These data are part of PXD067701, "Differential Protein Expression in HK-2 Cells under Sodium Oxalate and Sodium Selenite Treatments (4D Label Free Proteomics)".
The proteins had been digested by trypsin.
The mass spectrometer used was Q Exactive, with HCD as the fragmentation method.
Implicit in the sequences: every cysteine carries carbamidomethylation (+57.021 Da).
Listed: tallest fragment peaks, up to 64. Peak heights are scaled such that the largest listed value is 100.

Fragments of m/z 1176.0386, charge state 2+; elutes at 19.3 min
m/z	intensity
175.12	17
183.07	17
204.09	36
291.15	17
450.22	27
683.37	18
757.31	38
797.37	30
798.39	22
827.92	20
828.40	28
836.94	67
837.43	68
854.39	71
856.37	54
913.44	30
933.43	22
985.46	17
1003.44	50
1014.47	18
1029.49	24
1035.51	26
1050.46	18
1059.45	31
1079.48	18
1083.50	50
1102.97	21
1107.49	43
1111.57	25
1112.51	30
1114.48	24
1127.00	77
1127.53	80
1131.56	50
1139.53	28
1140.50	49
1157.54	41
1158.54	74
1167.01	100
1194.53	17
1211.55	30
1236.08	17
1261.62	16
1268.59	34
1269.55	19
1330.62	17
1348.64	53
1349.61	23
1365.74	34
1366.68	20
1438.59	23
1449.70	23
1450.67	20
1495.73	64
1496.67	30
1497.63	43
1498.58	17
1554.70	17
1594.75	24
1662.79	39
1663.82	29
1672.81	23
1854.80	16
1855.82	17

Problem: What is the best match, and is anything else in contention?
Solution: HGESGSMAVFHQTQGPSYSESK
Estimated probability: 99%

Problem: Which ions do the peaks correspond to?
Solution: 1167.01 is p-H2O++; 854.39 is y(8); 856.37 is b(9); 1003.44 is b(10); 1083.50 is y(10); 1140.50 is b(11); 1497.63 is b(14); 1107.49 is y(21)++; 1059.45 is b(20)++; 1211.55 is y(11); 797.37 is y(7); 450.22 is y(4); 1594.75 is y(14); 933.43 is y(17)-H2O++; 1102.97 is b(21)++; 1014.47 is y(19)++; 1050.46 is b(20)-H2O++; 1554.70 is b(15); 1330.62 is y(12)-H2O; 1194.53 is y(11)-NH3